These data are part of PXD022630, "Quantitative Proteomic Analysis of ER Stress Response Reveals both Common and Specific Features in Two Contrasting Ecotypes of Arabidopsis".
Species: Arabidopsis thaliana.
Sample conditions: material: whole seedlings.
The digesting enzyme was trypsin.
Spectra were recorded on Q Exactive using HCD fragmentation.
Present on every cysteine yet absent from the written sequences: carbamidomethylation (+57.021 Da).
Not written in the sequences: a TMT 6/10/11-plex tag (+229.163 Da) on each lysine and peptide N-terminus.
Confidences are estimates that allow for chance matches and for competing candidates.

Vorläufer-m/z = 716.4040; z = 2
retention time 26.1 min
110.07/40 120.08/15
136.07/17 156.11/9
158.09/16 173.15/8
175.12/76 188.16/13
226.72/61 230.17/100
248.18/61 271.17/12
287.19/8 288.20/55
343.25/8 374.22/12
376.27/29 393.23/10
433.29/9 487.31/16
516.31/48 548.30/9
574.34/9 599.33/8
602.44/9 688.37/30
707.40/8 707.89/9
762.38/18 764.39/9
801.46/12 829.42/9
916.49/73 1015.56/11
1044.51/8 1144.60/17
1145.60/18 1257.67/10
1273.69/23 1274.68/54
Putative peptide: GSLSNLDVEIR
Match probability: 0.99
Molecular formula: C58[13C]4H107N16[15N]O21 | Monoisotopic mass: 1430.7932 Da | Mass error: +0.2 ppm | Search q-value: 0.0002
What each peak is: 158.09 is y1-NH3+; 175.12 is y1+; 230.17 is whole tag; 271.17 is y2-NH3+; 287.19 is b1+; 288.20 is y2+; 374.22 is b2+; 487.31 is b3+; 516.31 is y4+; 574.34 is b4+; 688.37 is b5+; 707.40 is precursor-H2O++; 707.89 is precursor-NH3++; 801.46 is b6+; 916.49 is b7+; 1015.56 is b8+; 1144.60 is b9+; 1145.60 is y10+; 1257.67 is b10+